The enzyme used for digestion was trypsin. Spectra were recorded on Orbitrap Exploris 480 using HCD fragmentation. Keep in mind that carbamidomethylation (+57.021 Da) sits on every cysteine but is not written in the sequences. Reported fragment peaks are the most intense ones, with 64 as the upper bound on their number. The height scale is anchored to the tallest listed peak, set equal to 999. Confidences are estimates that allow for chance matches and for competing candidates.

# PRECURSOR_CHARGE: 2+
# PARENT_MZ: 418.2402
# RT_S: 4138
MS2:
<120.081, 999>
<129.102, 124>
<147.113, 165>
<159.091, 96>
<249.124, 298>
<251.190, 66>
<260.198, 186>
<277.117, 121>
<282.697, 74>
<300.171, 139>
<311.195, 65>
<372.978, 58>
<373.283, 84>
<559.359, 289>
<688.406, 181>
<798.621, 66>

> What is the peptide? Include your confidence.
FEKNGIK
ID confidence: 90%

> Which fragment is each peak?
mz,ion
120.08,imm. F
129.10,y1-H2O
147.11,y1
249.12,a2
260.20,y2
277.12,b2
559.36,y5
688.41,y6

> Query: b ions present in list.
b2.

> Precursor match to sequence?
That is an error of +7.0 ppm, since the calculated m/z is 418.2373.